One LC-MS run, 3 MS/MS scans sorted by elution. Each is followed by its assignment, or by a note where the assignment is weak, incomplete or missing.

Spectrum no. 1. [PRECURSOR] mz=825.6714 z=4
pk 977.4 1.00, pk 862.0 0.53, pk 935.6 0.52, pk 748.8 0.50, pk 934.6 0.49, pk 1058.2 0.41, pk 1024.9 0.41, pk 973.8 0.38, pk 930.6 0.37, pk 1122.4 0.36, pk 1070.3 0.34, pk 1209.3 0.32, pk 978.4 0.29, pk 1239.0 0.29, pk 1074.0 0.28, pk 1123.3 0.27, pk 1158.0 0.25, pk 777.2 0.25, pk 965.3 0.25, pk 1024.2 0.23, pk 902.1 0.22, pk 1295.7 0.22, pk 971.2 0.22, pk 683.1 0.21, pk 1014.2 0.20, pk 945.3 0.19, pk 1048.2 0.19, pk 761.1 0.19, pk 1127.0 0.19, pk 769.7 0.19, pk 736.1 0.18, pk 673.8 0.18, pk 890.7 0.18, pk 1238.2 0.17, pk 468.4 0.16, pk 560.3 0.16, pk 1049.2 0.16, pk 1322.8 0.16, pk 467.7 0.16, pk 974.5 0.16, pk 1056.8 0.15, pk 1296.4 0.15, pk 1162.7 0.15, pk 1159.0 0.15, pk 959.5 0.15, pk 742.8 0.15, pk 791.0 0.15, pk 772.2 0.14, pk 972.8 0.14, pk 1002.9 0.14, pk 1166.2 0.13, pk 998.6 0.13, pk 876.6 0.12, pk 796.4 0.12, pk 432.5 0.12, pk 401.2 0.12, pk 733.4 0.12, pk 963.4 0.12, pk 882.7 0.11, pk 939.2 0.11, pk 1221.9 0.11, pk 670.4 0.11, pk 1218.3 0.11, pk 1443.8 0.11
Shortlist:
1. KIEPELDGSSPVTSHDSSTN(deam)GLINFIKQER (confidence 0.90)
2. KIEPELDGSSPVTSHDSSTNGLIN(deam)FIKQER (confidence 0.05)
Positional isomers that this scan does not fully resolve.
Labelled peaks under the best match:
  468.4 b4
  560.3 y4
  748.8 y20³⁺
  761.1 y13²⁺
  862.0 y15²⁺
  876.6 b25³⁺
  890.7 b17²⁺
  902.1 y25³⁺
  930.6 y16²⁺
  934.6 y7
  973.8 y17²⁺
  977.4 y27³⁺
  1024.9 y18²⁺
  1058.2 y29³⁺
  1070.3 b21²⁺
  1074.0 y19²⁺
  1122.4 y20²⁺
  1127.0 b22²⁺
  1166.2 y21²⁺
  1209.3 y22²⁺
  1238.2 y23²⁺
  1295.7 y24²⁺

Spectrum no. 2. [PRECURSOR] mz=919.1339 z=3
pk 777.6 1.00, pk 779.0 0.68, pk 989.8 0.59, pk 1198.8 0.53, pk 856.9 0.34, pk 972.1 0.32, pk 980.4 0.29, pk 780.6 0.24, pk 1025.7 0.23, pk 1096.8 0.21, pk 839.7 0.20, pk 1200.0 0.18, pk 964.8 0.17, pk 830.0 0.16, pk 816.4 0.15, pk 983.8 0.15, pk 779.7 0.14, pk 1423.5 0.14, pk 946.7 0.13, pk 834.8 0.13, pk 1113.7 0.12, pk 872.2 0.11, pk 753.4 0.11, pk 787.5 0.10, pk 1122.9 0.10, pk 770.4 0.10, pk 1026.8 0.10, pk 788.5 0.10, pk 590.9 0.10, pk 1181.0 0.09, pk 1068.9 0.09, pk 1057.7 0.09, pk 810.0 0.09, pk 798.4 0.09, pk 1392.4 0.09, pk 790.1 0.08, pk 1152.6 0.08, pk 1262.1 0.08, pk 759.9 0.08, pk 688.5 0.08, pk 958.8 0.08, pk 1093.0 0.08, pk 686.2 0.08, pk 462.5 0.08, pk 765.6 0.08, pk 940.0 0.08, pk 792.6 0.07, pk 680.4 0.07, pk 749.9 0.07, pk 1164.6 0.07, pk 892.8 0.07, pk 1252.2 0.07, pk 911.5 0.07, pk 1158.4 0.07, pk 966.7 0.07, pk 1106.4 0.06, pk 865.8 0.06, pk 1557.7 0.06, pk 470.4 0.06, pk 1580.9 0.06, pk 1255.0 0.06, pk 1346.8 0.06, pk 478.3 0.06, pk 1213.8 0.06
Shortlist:
1. ETVSQRPEATVPTDFATFPSSAFLR with an M+1 precursor (confidence 0.90)
Labelled peaks:
  680.4 y6
  777.6 y7
  779.0 y14²⁺
  780.6 b7-H2O or y21³⁺
  798.4 b7
  830.0 b15²⁺
  856.9 b16-H2O²⁺
  865.8 b16²⁺
  989.8 b18²⁺
  1025.7 y9
  1026.8 y9 iso1
  1096.8 y10
  1198.8 b11

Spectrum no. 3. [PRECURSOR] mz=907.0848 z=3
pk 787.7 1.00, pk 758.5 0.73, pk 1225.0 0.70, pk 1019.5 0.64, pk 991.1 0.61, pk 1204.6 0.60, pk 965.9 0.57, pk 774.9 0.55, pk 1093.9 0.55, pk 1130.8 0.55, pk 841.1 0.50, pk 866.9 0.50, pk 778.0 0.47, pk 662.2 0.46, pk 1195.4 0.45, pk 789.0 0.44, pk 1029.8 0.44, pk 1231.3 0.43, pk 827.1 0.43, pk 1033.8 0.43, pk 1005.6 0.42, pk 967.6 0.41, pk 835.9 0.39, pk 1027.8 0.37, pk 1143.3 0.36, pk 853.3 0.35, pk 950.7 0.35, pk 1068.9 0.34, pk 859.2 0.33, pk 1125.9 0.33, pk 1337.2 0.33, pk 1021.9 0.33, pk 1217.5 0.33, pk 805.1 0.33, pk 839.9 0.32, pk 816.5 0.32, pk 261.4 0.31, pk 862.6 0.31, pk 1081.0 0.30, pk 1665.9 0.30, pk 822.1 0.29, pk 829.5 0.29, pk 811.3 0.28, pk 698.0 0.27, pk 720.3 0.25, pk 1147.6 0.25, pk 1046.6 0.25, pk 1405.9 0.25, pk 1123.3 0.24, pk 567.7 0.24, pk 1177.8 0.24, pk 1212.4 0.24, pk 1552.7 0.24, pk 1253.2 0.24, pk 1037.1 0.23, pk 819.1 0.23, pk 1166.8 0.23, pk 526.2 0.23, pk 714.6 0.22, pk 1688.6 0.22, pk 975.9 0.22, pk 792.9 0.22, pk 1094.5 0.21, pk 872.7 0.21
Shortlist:
1. VNWQSYLQGQMISSEDC(cam)EFIQR with an M+1 precursor (confidence 0.45)
Labelled peaks:
  822.1 y13²⁺
  967.6 y7
  1019.5 b8
  1143.3 b19-H2O²⁺
  1204.6 b10
  1253.2 y20²⁺

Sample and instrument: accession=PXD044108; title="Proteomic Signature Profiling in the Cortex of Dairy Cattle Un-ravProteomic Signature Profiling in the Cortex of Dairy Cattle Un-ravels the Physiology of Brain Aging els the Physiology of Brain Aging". Material from Bos taurus was analysed. Conditions of this sample: material: brain cortex; health: healthy; treatment: aged (16-24 years). The proteins were cleaved with trypsin. Acquisition: CID on LTQ Orbitrap. MS2 resolution: low (0.5 m/z tolerance).